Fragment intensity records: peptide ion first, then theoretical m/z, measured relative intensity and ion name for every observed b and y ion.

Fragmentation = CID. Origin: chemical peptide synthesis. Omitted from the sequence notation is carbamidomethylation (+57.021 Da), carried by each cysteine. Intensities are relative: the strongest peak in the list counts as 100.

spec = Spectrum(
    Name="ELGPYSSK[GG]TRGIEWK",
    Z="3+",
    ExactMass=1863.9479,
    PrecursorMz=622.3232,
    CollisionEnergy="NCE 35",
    masses=[243.134,288.163,300.155,333.192,394.724,445.248,462.235,539.264,560.271,566.317,575.319,609.833,617.315,632.340,645.826,647.304,653.349,702.367,734.881,766.889,783.407,788.441,811.918,859.928,868.460],
    heights=[4,3,1,50,4,8,3,1,3,13,3,80,3,6,10,3,100,3,23,15,24,1,90,3,5],
    ion=["b2","y4^2","b3","y2","y6^2","y7^2","y3","b9^2","b5","y8^2","y4","y9^2","b10^2","y5","b11^2","b6","y10^2","b12^2","y11^2","b13^2","y12^2","y6","y13^2","b14^2","y14^2"]
)

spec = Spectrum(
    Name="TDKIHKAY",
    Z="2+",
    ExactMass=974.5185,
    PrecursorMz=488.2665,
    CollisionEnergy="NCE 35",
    masses=[182.081,217.082,253.118,345.177,362.211,380.229,381.213,397.730,437.743,458.261,518.272,595.320,631.356,723.415,759.451,794.452],
    heights=[16,6,17,7,32,85,28,100,9,24,34,23,26,26,11,9],
    ion=["y1","b2","y2","b3","b6^2","y6^2","y3","b7^2","y7^2","b4","y4","b5","y5","b6","y6","b7"]
)

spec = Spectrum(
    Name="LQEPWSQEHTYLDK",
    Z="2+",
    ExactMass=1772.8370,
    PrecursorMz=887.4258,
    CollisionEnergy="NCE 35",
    masses=[262.140,371.193,375.224,453.222,468.245,517.251,538.287,560.767,568.262,618.786,639.335,653.807,654.325,700.318,702.333,741.357,756.859,766.854,776.394,814.373,830.884,869.415,905.436,998.458,1033.495,1120.527,1135.517,1236.564,1306.606,1399.628,1403.659,1512.712,1532.702,1627.739],
    heights=[6,27,12,3,2,3,18,3,2,3,30,3,11,7,71,11,5,35,19,24,12,100,13,6,6,28,17,17,5,12,89,20,19,10],
    ion=["y2","b3","y3","y7^2","b4","y8^2","y4","y9^2","b9^2","b10^2","y5","y10^2","b5","b11^2","y11^2","b6","b12^2","y12^2","y6","b13^2","y13^2","b7","y7","b8","y8","y9","b9","b10","y10","b11","y11","b12","y12","b13"]
)

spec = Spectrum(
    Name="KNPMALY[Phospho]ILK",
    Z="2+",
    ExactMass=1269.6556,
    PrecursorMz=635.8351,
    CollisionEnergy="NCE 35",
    masses=[243.145,260.197,271.641,328.183,340.198,373.281,449.698,466.240,471.238,506.240,514.766,542.276,562.782,571.788,616.311,655.360,729.395,800.432,898.389,931.472,1011.473,1028.525,1124.557,1142.568],
    heights=[10,6,1,1,2,4,3,3,7,8,11,7,11,29,18,4,13,18,6,8,11,100,22,36],
    ion=["b2","y2","b5^2","b6^2","b3","y3","b7^2","y7^2","b4","b8^2","y8^2","b5","b9^2","y9^2","y4","b6","y5","y6","b7","y7","b8","y8","b9","y9"]
)

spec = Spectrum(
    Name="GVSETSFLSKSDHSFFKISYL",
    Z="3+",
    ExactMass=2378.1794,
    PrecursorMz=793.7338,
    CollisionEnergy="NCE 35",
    masses=[244.129,295.165,373.172,382.197,474.219,495.281,561.251,562.285,571.306,619.799,623.376,628.819,672.335,688.328,708.320,731.844,736.383,770.445,779.899,805.378,821.404,836.441,878.912,908.436,909.975,917.513,942.960,953.491,999.502,1004.545,1036.531,1043.018,1068.536,1112.052,1123.563,1124.550,1141.604,1238.590],
    heights=[1,7,3,1,4,2,2,8,12,2,7,4,10,18,4,12,59,11,25,4,3,18,13,2,23,16,13,42,18,68,2,22,20,100,2,12,7,9],
    ion=["b3","y2","b4","y3","b5","y4","b6","b11^2","y9^2","b12^2","y5","y10^2","y11^2","b13^2","b7","b14^2","y12^2","y6","y13^2","b15^2","b8","y14^2","b16^2","b9","y15^2","y7","b17^2","y16^2","b18^2","y8","b10","b19^2","y18^2","y19^2","b11","b20^2","y9","b12"]
)

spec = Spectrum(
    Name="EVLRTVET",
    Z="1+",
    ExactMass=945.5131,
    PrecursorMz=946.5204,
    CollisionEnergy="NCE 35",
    masses=[498.303,599.351,605.325,698.420,718.409,817.478,827.462],
    heights=[14,7,3,11,3,32,100],
    ion=["b4","b5","y5","b6","y6","y7","b7"]
)

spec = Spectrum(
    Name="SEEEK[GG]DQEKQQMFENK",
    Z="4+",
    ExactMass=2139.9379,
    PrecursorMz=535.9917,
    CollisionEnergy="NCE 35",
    masses=[217.082,261.156,269.137,334.657,346.124,359.156,390.198,398.687,406.514,416.670,437.212,449.200,462.716,475.167,475.554,480.699,491.887,526.763,545.220,556.267,584.590,591.285,599.281,609.268,627.604,642.295,655.314,665.618,668.307,673.297,685.309,712.827,717.305,737.326,796.366,802.846,832.332,833.896,876.381],
    heights=[18,14,3,1,3,4,10,4,1,6,4,4,4,7,6,8,16,13,3,12,1,13,6,4,3,100,16,2,11,10,6,7,4,36,4,9,3,2,1],
    ion=["b2","y2","y4^2","y5^2","b3","b5^2","y3","y6^2","b9^3","b6^2","y10^3","b10^3","y7^2","b4","y11^3","b7^2","b11^3","y8^2","b8^2","y12^3","b13^3","y9^2","y13^3","b9^2","b14^3","y14^3","y10^2","b15^3","y5","b10^2","y15^3","y11^2","b5","b11^2","y6","b12^2","b6","y12^2","b13^2"]
)

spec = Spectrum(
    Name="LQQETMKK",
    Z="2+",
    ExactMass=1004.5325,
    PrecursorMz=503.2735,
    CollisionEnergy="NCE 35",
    masses=[147.113,242.150,275.208,370.208,382.702,406.248,430.221,446.731,507.296,600.299,636.339,731.339,764.397,859.434,892.456],
    heights=[3,32,4,6,3,3,2,23,6,5,19,9,100,7,2],
    ion=["y1","b2","y2","b3","y6^2","y3","b7^2","y7^2","y4","b5","y5","b6","y6","b7","y7"]
)

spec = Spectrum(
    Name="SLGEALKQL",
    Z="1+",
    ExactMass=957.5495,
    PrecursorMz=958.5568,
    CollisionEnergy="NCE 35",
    masses=[387.187,388.255,458.225,501.340,571.309,572.377,699.404,701.419,758.441,827.462],
    heights=[1,13,5,7,26,7,18,2,16,100],
    ion=["b4","y3","b5","y4","b6","y5","b7","y6","y7","b8"]
)

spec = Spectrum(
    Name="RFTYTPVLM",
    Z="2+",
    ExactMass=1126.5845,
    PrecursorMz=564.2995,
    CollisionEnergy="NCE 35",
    masses=[263.142,383.698,433.232,459.264,489.774,669.336,865.457,978.541],
    heights=[24,2,15,23,100,25,57,35],
    ion=["y2","b6^2","b7^2","y4","b8^2","b5","b7","b8"]
)

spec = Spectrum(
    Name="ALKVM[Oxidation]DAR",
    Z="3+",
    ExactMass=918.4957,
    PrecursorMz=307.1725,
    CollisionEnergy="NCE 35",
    masses=[157.115,185.128,246.156,280.167,337.681,361.183,368.195,424.737],
    heights=[24,9,10,1,1,4,100,56],
    ion=["b3^2","b2","y2","b5^2","b6^2","y3","y6^2","y7^2"]
)

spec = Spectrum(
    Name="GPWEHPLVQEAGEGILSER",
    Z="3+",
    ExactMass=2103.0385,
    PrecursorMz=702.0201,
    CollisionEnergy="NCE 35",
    masses=[304.162,337.695,341.161,391.194,402.217,409.203,430.727,458.737,466.246,470.203,504.278,522.767,530.767,587.288,594.796,607.262,617.362,622.807,644.331,651.317,674.383,715.839,744.349,749.399,800.891,803.426,817.399,817.928,857.433,860.447,882.450,900.949,916.468,931.484,965.471,975.489,1044.526,1060.527,1173.569,1188.585,1244.606,1301.627],
    heights=[13,2,3,63,2,2,6,6,6,7,88,17,4,34,15,15,24,51,9,25,88,45,42,13,90,21,7,4,100,89,5,30,20,24,4,5,9,13,9,2,5,2],
    ion=["y2","y6^2","b3","y3","y7^2","b7^2","y8^2","b8^2","y9^2","b4","y4","b9^2","y10^2","b10^2","y11^2","b5","y5","b11^2","y12^2","b12^2","y6","b13^2","b14^2","y14^2","b15^2","y7","b7","y15^2","b16^2","y8","y16^2","b17^2","b8","y9","b18^2","y17^2","b9","y10","b10","y11","b11","b12"]
)

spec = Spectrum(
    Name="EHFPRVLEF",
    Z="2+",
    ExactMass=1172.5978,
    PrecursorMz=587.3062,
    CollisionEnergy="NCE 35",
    masses=[166.086,267.109,295.129,383.703,408.213,414.177,440.245,454.255,504.767,507.281,522.785,663.382,667.331,760.435,766.399,879.484,907.504,1008.526],
    heights=[5,19,3,2,2,21,7,8,100,3,11,3,2,51,2,9,35,22],
    ion=["y1","b2","y2","b6^2","y3","b3","b7^2","y7^2","b8^2","y4","y8^2","y5","b5","y6","b6","b7","y7","b8"]
)

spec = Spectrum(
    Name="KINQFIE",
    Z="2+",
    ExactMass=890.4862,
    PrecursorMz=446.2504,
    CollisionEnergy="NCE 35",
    masses=[148.060,242.186,242.648,261.145,316.182,356.229,372.724,408.213,484.288,536.271,631.356,650.314,744.440,763.398],
    heights=[27,5,1,9,2,2,19,12,13,2,31,5,100,4],
    ion=["y1","b2","b4^2","y2","b5^2","b3","b6^2","y3","b4","y4","b5","y5","b6","y6"]
)